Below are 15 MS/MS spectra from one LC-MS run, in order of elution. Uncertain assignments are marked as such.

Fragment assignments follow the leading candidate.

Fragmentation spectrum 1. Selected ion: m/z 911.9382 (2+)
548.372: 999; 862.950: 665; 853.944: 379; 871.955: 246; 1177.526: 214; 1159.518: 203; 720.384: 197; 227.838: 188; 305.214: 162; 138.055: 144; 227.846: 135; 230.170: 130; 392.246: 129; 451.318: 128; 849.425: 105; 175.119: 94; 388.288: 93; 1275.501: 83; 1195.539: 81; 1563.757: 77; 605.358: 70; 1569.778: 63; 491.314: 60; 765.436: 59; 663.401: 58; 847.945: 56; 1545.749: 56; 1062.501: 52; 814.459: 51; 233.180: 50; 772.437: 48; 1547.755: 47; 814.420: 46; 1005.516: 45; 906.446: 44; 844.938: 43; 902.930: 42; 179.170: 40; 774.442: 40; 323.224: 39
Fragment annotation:
451.318: y1 +K(tmtpro)
548.372: y2 +P
663.401: y3 +D
392.246: b1 +(tmtpro)-S
491.314: b2 +V
605.358: b3 +N
720.384: b4 +D
849.425: b5 +E
906.446: b6 +G
1275.501: b9 +SS(ph)D
1005.516: y7-H3PO4
1062.501: b8-H3PO4
1177.526: b9-H3PO4
862.950: parent-H3PO4 2+
902.930: parent-H2O 2+
305.214: whole tag
Candidate: (tmtpro)-SVNDEGSS(ph)DPK(tmtpro) (toss-up); else (tmtpro)-SVNDEGS(ph)SDPK(tmtpro) (long shot)
The peaks do not settle the modification site.
Protein match: Arginine-glutamic acid dipeptide repeats protein (RERE, Q9P2R6)
Precursor neutral mass: 1821.862 Da

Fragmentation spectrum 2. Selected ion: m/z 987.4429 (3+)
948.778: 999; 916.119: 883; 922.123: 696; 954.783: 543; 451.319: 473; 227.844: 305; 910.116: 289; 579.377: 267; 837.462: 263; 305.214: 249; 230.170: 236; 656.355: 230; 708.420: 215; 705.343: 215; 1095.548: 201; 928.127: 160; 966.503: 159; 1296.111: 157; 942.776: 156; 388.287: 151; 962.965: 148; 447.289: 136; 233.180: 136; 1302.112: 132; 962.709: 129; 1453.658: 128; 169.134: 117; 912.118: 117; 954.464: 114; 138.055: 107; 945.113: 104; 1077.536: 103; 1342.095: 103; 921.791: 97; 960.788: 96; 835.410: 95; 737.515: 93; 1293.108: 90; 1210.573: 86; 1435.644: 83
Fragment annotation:
451.319: y1 +K(tmtpro)
579.377: y2 +Q
708.420: y3 +E
837.462: y4 +E
966.503: y5 +E
1095.548: y6 +E
1210.573: y7 +D
737.515: b1 +(tmtpro)-K(tmtpro)
705.343: b7 2+
1077.536: y6-H2O
1453.658: y10-H3PO4
447.289: b3-H3PO4 2+
656.355: b7-H3PO4 2+
954.783: parent-H3PO4 3+
305.214: whole tag
Candidate: (tmtpro)-K(tmtpro)SS(ph)SSEDSSS(ph)DEEEEQK(tmtpro) (long shot); else (tmtpro)-K(tmtpro)SS(ph)SSEDS(ph)SSDEEEEQK(tmtpro) (long shot); else (tmtpro)-K(tmtpro)SS(ph)SSEDSS(ph)SDEEEEQK(tmtpro) (long shot); else (tmtpro)-K(tmtpro)S(ph)SSSEDSSS(ph)DEEEEQK(tmtpro) (long shot)
The peaks do not settle the modification site.
Precursor neutral mass: 2959.307 Da

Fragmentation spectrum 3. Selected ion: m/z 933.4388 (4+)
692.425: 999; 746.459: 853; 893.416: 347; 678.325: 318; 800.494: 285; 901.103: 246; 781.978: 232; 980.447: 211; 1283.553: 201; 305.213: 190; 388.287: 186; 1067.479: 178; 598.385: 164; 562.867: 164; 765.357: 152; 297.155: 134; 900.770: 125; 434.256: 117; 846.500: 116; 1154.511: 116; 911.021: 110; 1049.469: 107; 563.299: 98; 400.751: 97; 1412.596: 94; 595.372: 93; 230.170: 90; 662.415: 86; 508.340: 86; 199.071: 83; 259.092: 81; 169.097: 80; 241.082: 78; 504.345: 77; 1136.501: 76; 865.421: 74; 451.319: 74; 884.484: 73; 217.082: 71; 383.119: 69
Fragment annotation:
451.319: y1 +K(tmtpro)
508.340: y2 +G
595.372: y3 +S
692.425: y4 +P
562.867: y5 2+ +K(tmtpro)
598.385: y6 2+ +A
662.415: y7 2+ +Q
746.459: y9 2+ +PA
781.978: y10 2+ +A
846.500: y11 2+ +E
911.021: y12 2+ +E
434.256: b1 +(tmtpro)-E
563.299: b2 +E
678.325: b3 +D
765.357: b4 +S
893.416: b5 +Q
980.447: b6 +S
1067.479: b7 +S
1154.511: b8 +S
1283.553: b9 +E
1412.596: b10 +E
1049.469: b7-H2O
1136.501: b8-H2O
865.421: a5
169.097: internal AP
199.071: internal SE-H2O
217.082: internal SE
241.082: internal EE-H2O
259.092: internal EE
297.155: internal PAQ
504.345: internal AK(tmtpro)
800.494: internal PAQAK(tmtpro)
305.213: whole tag
Candidate: (tmtpro)-EEDSQSSSEESDS(ph)EEEAPAQAK(tmtpro)PSGK(tmtpro) (toss-up); else (tmtpro)-EEDSQSSSEES(ph)DSEEEAPAQAK(tmtpro)PSGK(tmtpro) (toss-up)
The peaks do not settle the modification site.
Protein match: Treacle protein (TCOF1, Q13428)
Precursor neutral mass: 3729.726 Da

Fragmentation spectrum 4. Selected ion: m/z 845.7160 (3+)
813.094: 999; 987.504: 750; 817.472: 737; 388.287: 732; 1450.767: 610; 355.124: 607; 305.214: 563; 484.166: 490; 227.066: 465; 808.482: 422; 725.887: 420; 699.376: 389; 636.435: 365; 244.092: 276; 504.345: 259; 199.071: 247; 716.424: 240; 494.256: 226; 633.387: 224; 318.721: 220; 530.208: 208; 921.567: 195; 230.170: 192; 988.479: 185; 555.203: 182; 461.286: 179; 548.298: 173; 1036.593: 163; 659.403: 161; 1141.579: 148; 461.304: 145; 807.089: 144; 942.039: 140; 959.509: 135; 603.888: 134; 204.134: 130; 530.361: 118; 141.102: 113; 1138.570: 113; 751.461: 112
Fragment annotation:
699.376: y7
548.298: b3 +(tmtpro)-GAD
988.479: y10-H3PO4
305.214: whole tag
Candidate: (tmtpro)-GADAGSSGGTGPTEGYS(ph)PPAASTR (toss-up); else (tmtpro)-GADAGSSGGTGPTEGY(ph)SPPAASTR (long shot); else (tmtpro)-GADAGS(ph)SGGTGPTEGYSPPAASTR (long shot)
The peaks do not settle the modification site.
Precursor neutral mass: 2534.126 Da

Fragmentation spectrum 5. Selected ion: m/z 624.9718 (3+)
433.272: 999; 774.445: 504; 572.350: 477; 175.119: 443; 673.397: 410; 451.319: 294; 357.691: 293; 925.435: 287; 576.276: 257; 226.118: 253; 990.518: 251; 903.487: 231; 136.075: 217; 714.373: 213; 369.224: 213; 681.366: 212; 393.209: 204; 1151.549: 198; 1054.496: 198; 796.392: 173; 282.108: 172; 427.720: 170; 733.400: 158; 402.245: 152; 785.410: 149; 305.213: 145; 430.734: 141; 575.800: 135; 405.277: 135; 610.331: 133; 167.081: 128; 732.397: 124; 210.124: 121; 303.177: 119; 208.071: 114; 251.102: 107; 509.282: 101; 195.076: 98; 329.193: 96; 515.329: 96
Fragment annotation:
175.119: y1 +R
303.177: y2 +Q
402.245: y3 +V
515.329: y4 +L
572.350: y5 +G
673.397: y6 +T
774.445: y7 +T
903.487: y8 +E
990.518: y9 +S
433.272: b1 +(tmtpro)-Q
714.373: b4-H3PO4
785.410: b5-H3PO4
405.277: a1
305.213: whole tag
Candidate: (tmtpro)-QPS(ph)DASETTGLVQR (near certain)
Molecular formula: C68[13C]7H127N20[15N]2O31P
Calculated mass: 1871.8951 Da
Precursor mass error: -0.8 ppm
Matched intensity: 48%
Bonds covered: 10 of 13
Protein match: Rho guanine nucleotide exchange factor 11 (ARHGEF11, O15085)
Precursor neutral mass: 1871.894 Da
Order not shown by the fragments: P2-A5

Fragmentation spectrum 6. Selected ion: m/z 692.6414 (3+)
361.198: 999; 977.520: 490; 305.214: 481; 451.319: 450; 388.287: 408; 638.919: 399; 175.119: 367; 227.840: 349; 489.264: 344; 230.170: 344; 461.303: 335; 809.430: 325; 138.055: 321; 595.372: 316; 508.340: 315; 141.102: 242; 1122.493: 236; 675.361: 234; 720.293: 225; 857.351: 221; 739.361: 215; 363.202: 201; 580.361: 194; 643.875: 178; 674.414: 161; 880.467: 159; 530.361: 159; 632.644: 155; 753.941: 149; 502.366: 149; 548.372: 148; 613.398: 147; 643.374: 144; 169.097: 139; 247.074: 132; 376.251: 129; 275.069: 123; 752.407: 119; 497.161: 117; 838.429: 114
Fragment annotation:
175.119: y1 +R
361.198: y2 +W
720.293: y5 +EDD
857.351: y6 +H
376.251: b1 +(tmtpro)-A
739.361: b4 +M(ox)SE
838.429: b5 +V
675.361: b4-CH4SO
497.161: internal EVTS(ph)
305.214: whole tag
Candidate: (tmtpro)-AM(ox)SEVTS(ph)LHEDDWR (likely); else (tmtpro)-AM(ox)SEVT(ph)SLHEDDWR (long shot)
The peaks do not settle the modification site.
Protein match: Lipolysis-stimulated lipoprotein receptor (LSR, Q86X29)
Precursor neutral mass: 2074.902 Da

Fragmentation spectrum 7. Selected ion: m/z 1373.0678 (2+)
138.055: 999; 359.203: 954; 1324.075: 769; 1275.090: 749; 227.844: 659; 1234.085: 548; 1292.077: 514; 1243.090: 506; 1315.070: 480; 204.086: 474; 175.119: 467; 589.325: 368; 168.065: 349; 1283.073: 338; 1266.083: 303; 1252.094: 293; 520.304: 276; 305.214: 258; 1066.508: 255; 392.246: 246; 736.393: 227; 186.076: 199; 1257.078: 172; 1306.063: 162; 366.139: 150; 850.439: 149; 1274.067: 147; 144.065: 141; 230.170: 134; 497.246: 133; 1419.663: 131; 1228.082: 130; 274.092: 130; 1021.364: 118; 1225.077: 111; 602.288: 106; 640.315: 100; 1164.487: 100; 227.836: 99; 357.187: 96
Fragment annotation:
175.119: y1 +R
359.203: y3 +PS
1021.364: y9
392.246: b1 +(tmtpro)-S
520.304: b2 +Q
1164.487: b7
602.288: y6-H3PO4
589.325: b3-H3PO4
736.393: b4-H3PO4
850.439: b5-H3PO4
1066.508: b7-H3PO4
1324.075: parent-H3PO4 2+
305.214: whole tag
Candidate: (tmtpro)-SQS(ph)FNTDTTTSGISSM(ox)SSS(ph)PSR (likely); else (tmtpro)-SQS(ph)FNTDTTTSGISSM(ox)S(ph)SSPSR (long shot); else (tmtpro)-SQS(ph)FNTDTTTSGISSM(ox)SS(ph)SPSR (long shot)
The peaks do not settle the modification site.
Protein match: Rapamycin-insensitive companion of mTOR (RICTOR, Q6R327)
Precursor neutral mass: 2744.121 Da

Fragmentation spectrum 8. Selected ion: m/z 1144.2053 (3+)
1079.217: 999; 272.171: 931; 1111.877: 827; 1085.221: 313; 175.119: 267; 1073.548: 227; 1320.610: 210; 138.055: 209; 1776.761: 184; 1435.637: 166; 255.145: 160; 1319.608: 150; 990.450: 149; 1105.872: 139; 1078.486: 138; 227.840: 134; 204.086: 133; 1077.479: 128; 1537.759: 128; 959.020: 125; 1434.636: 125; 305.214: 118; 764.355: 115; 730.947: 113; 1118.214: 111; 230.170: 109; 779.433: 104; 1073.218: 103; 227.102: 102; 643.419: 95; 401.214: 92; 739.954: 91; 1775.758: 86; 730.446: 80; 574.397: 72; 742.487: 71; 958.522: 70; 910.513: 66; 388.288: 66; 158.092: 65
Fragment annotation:
175.119: y1 +R
272.171: y2 +P
401.214: y3 +E
764.355: y6 +YAE
990.450: y8 +PE
1077.479: y9 +S
1319.608: y11 +IE
1434.636: y12 +D
1775.758: y15 +PED
574.397: b2 +(tmtpro)-LR
158.092: y1-NH3
255.145: y2-NH3
643.419: b3-H3PO4
742.487: b4-H3PO4
779.433: b8-H3PO4 2+
305.214: whole tag
1078.486: y9 isotope
1320.610: y11 isotope
1435.637: y12 isotope
Candidate: (tmtpro)-LRS(ph)VS(ph)K(tmtpro)SEPEDDIESPEYAEEPR (toss-up); else (tmtpro)-LRS(ph)VSK(tmtpro)S(ph)EPEDDIESPEYAEEPR (toss-up); else (tmtpro)-LRSVS(ph)K(tmtpro)S(ph)EPEDDIESPEYAEEPR (long shot)
The peaks do not settle the modification site.
Protein match: NHS-like protein 2 (NHSL2, Q5HYW2)
Precursor neutral mass: 3429.594 Da

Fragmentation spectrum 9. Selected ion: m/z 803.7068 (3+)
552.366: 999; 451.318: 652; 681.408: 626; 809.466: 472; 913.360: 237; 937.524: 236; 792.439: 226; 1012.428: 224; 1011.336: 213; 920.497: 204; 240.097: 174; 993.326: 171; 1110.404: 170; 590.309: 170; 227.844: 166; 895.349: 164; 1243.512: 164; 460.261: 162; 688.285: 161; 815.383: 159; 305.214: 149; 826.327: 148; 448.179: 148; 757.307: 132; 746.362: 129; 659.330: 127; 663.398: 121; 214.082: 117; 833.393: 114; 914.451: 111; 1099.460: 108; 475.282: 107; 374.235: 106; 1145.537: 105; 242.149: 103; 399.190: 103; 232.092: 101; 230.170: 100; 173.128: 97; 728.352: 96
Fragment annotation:
451.318: y1 +K(tmtpro)
552.366: y2 +T
681.408: y3 +E
809.466: y4 +Q
937.524: y5 +Q
688.285: b3 +(tmtpro)-S(ph)TD
663.398: y3-H2O
792.439: y4-NH3
920.497: y5-NH3
460.261: y5-H2O 2+
475.282: b2-H3PO4
590.309: b3-H3PO4
757.307: b4-H3PO4
1011.336: b6-H2O
1110.404: b7-H2O
214.082: internal SGS-H2O
232.092: internal SGS
242.149: internal LQ
305.214: whole tag
Candidate: (tmtpro)-S(ph)TDS(ph)SSVSGSLQQETK(tmtpro) (likely); else (tmtpro)-ST(ph)DS(ph)SSVSGSLQQETK(tmtpro) (long shot); else (tmtpro)-S(ph)TDSS(ph)SVSGSLQQETK(tmtpro) (long shot)
The peaks do not settle the modification site.
Protein match: Caspase activity and apoptosis inhibitor 1 (CAAP1, Q9H8G2)
Precursor neutral mass: 2408.099 Da

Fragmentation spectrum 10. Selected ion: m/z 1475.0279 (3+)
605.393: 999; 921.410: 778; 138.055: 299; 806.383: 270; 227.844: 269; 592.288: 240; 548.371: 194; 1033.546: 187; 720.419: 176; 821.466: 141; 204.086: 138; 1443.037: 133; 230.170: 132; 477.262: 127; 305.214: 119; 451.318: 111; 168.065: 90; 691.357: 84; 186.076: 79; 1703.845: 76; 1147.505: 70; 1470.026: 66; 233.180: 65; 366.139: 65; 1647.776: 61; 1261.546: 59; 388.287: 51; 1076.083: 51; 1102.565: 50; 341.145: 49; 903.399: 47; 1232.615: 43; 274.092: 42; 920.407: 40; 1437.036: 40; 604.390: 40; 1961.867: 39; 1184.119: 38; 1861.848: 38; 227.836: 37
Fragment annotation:
451.318: y1 +K(tmtpro)
548.371: y2 +P
605.393: y3 +G
477.262: b2 +(tmtpro)-GD
592.288: b3 +D
691.357: b4 +V
806.383: b5 +D
921.410: b6 +D
1147.505: b8 +PE
1261.546: b9 +N
903.399: b6-H2O
341.145: internal PEN
305.214: whole tag
Candidate: (tmtpro)-GDDVDDPENQNSALADTDASGGLTK(tmtpro)ES(ph)PDTNGPK(tmtpro) (toss-up); else (tmtpro)-GDDVDDPENQNS(ph)ALADTDASGGLTK(tmtpro)ESPDTNGPK(tmtpro) (long shot); else (tmtpro)-GDDVDDPENQNSALADTDAS(ph)GGLTK(tmtpro)ESPDTNGPK(tmtpro) (long shot); else (tmtpro)-GDDVDDPENQNSALADT(ph)DASGGLTK(tmtpro)ESPDTNGPK(tmtpro) (long shot)
The peaks do not settle the modification site.
Precursor neutral mass: 4422.062 Da

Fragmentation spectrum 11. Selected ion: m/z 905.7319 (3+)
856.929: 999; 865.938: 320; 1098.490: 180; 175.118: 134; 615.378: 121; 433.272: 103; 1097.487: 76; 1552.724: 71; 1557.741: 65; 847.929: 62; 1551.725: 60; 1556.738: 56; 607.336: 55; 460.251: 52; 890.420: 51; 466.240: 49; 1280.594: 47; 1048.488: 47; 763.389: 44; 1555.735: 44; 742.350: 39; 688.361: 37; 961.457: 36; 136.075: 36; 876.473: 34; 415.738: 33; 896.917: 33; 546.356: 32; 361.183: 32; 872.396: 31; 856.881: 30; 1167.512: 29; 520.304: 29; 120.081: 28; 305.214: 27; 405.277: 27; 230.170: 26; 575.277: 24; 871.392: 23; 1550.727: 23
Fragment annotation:
175.118: y1 +R
361.183: y3 +AD
460.251: y4 +V
575.277: y5 +D
688.361: y6 +L
890.420: y8 +SD
961.457: y9 +A
1048.488: y10 +S
520.304: b2 +(tmtpro)-SQ
607.336: b3 +S
763.389: b5-H3PO4
876.473: b6-H3PO4
305.214: whole tag
Candidate: (tmtpro)-SQSSS(ph)LLDM(ox)GNM(ox)SASDLDVADR (toss-up); else (tmtpro)-SQSS(ph)SLLDM(ox)GNM(ox)SASDLDVADR (toss-up)
The peaks do not settle the modification site.
Protein match: Exocyst complex component 1 (EXOC1, Q9NV70)
Precursor neutral mass: 2714.174 Da

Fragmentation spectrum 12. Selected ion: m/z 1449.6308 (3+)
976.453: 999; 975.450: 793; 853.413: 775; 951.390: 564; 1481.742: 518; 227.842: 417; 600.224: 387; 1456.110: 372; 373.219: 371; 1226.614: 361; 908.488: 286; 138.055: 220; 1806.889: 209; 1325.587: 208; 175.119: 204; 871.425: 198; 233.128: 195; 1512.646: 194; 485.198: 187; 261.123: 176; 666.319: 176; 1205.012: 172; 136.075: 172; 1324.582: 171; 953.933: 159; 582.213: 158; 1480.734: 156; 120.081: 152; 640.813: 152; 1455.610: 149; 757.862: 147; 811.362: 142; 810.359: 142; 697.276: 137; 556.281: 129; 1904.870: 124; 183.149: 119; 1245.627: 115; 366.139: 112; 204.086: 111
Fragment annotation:
175.119: y1 +R
373.219: y3 +PT
951.390: y8
1324.582: y11 +PYI
908.488: b5
640.813: b8 2+ +EEN
757.862: b10 2+ +AY
1455.610: b22 2+
556.281: y5-H3PO4
853.413: y8-H3PO4
1226.614: y11-H3PO4
120.081: Imm-F
136.075: Imm-Y
1325.587: y11 isotope
1456.110: b22 2+ isotope
Candidate: (tmtpro)-RANFDEENAYFEDEEEDSSNVDLPYIPAENS(ph)PTR (very likely)
Molecular formula: C177[13C]7H270N45[15N]2O73P
Calculated mass: 4345.8773 Da
Precursor mass error: -1.6 ppm
Matched intensity: 40%
Bonds covered: 8 of 33
Protein match: ATP-dependent RNA helicase DDX42 (DDX42, Q86XP3)
Precursor neutral mass: 4345.871 Da
Order not shown by the fragments: R1-D5, E6-N8, A9-Y10, F11-D22, P24-I26, P27-S31, P32-T33

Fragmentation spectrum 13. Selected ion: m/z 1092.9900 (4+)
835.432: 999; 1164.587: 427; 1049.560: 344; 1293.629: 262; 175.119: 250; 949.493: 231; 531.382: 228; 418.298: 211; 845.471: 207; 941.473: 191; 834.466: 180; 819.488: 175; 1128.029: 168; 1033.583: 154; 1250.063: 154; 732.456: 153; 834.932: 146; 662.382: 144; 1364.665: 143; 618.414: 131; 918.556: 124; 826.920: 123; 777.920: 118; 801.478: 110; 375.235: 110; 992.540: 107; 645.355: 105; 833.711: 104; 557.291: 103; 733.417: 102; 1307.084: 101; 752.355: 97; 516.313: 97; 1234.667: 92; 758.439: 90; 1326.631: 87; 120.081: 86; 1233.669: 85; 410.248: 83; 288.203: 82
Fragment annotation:
175.119: y1 +R
288.203: y2 +L
375.235: y3 +S
662.382: y6 +STV
733.417: y7 +A
834.466: y8 +T
949.493: y9 +D
418.298: b1 +(tmtpro)-L
531.382: b2 +L
618.414: b3 +S
732.456: b4 +N
819.488: b5 +S
918.556: b6 +V
1033.583: b7 +D
1233.669: b9 +AE
645.355: y6-NH3
801.478: b5-H2O
1234.667: b9 isotope
Candidate: (tmtpro)-LLSNSVDAEC(cam)EGGST(ph)PRPPEDALSGDS(ph)DVDTASTVSLR (long shot); else (tmtpro)-LLSNSVDAEC(cam)EGGST(ph)PRPPEDALS(ph)GDSDVDTASTVSLR (long shot); else (tmtpro)-LLSNSVDAEC(cam)EGGS(ph)TPRPPEDALSGDS(ph)DVDTASTVSLR (long shot); else (tmtpro)-LLSNSVDAEC(cam)EGGSTPRPPEDALS(ph)GDS(ph)DVDTASTVSLR (long shot)
The peaks do not settle the modification site.
Precursor neutral mass: 4367.931 Da

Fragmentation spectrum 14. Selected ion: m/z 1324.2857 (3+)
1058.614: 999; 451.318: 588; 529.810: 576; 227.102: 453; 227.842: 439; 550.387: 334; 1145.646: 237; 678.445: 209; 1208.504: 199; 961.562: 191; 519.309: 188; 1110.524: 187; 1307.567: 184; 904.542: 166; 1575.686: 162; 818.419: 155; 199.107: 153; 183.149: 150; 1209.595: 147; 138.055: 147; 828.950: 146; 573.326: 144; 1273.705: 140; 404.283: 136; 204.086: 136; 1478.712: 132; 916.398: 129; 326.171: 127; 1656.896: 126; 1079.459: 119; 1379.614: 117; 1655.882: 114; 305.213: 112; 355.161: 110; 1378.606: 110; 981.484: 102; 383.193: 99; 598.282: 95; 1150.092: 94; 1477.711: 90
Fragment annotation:
451.318: y1 +K(tmtpro)
550.387: y2 +V
678.445: y3 +Q
904.542: y5 +PE
961.562: y6 +G
1058.614: y7 +P
529.810: y7 2+
1145.646: y8 +S
573.326: y8 2+
1273.705: y10 +GA
1655.882: y14
404.283: b1 +(tmtpro)-V
519.309: b2 +D
916.398: b5 +S(ph)TE
1079.459: b6 +Y
1208.504: b7 +E
1307.567: b8 +V
1378.606: b9 +A
818.419: b5-H3PO4
981.484: b6-H3PO4
1110.524: b7-H3PO4
1209.595: b8-H3PO4
1575.686: b11-H2O
199.107: internal PE-CO
227.102: internal PE
326.171: internal PEV
355.161: internal QPE
383.193: internal PLGD
305.213: whole tag
1379.614: b9 isotope
1656.896: y14 isotope
Candidate: (tmtpro)-VDS(ph)TEYEVASQPEVETS(ph)PLGDGASPGPEQVK(tmtpro) (toss-up); else (tmtpro)-VDS(ph)TEYEVAS(ph)QPEVETSPLGDGASPGPEQVK(tmtpro) (long shot); else (tmtpro)-VDST(ph)EYEVASQPEVETS(ph)PLGDGASPGPEQVK(tmtpro) (long shot); else (tmtpro)-VDST(ph)EYEVAS(ph)QPEVETSPLGDGASPGPEQVK(tmtpro) (long shot)
The peaks do not settle the modification site.
Protein match: Y+L amino acid transporter 1 (SLC7A7, Q9UM01)
Precursor neutral mass: 3969.835 Da

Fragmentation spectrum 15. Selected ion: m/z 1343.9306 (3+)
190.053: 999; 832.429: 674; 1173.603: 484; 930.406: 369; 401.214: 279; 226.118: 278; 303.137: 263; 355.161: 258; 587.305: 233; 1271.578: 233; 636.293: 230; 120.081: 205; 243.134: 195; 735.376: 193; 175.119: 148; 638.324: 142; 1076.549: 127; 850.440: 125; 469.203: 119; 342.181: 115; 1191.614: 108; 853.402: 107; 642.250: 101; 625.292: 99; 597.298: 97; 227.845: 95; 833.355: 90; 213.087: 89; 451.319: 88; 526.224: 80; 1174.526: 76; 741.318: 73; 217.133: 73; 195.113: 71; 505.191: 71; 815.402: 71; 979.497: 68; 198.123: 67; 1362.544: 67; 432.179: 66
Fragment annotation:
175.119: y1 +R
401.214: y3 +PE
833.355: y7
930.406: y8 +P
1174.526: y10 +PF
1271.578: y11 +P
636.293: y11 2+
190.053: b1 +(ac)-M(ox)
303.137: b2 +L
432.179: b3 +E
638.324: y6-H3PO4
735.376: y7-H3PO4
832.429: y8-H3PO4
979.497: y9-H3PO4
1076.549: y10-H3PO4
1173.603: y11-H3PO4
587.305: y11-H3PO4 2+
195.113: internal PP
198.123: internal PQ-CO
213.087: internal PD
226.118: internal PQ
243.134: internal LE
342.181: internal FPP
355.161: internal EPQ
469.203: internal PQEN
505.191: internal PDYE
526.224: internal PQENG
625.292: internal PQENGV
642.250: internal PDYEH
741.318: internal PDYEHV
120.081: Imm-F
Candidate: (ac)-M(ox)LEPQENGVIDLPDYEHVEDETFPPFPPPAS(ph)PER (very likely)
Molecular formula: C177H258N41O63PS
Calculated mass: 4028.7703 Da
Precursor mass error: -0.1 ppm
Matched intensity: 89%
Bonds covered: 9 of 33
Protein match: TIMELESS-interacting protein (TIPIN, Q9BVW5)
Precursor neutral mass: 4028.770 Da
Order not shown by the fragments: P4-F23, P25-F26, P28-S31, P32-E33

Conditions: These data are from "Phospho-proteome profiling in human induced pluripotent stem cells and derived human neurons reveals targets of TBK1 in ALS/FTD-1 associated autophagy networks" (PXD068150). Biological source: Homo sapiens. Recorded for this sample: method: TMTpro 18-plex, Orbitrap HCD MS2. The digesting enzyme was trypsin. Fragment ions were generated by HCD.